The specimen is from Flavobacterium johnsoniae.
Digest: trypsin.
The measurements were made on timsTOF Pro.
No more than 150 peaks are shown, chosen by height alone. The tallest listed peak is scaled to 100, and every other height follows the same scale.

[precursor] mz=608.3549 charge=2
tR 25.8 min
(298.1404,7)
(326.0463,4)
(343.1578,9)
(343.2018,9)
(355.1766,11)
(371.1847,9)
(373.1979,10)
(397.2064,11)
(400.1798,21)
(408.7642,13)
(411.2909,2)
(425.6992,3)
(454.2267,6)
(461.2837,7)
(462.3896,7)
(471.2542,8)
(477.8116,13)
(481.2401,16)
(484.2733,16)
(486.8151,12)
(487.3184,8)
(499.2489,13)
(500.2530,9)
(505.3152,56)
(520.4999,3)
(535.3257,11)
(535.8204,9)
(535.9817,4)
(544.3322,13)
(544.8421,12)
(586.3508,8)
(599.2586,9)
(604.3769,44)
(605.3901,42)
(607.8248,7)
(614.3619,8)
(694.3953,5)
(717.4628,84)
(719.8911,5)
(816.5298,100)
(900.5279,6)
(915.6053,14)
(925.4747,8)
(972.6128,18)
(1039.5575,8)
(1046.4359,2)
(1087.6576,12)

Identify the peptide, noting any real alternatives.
{"GAN[+0.9840]GVVIVTTKR": 0.99}

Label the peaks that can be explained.
b5 400.1798, y7^2 408.7642, a6 471.2542, y9-18^2 477.8116, b6-18 481.2401, y9^2 486.8151, y9^2 isotope 487.3184, b6 499.2489, b6 isotope 500.2530, y4 505.3152, y10-18^2 535.3257, y10-17^2 535.8204, y10^2 544.3322, y5 604.3769, y6 717.4628, y7 816.5298, y8 915.6053, y9 972.6128, y10 1087.6576

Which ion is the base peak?
m/z 816.5298, ion y7, the last 7 residues (VIVTTKR), charge 1+.

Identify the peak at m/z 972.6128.
m/z 972.6128 is y9: the last 9 residues (GVVIVTTKR), charge 1+.

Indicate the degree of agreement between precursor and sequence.
Calculated m/z 608.3564 implies an error of -2.5 ppm.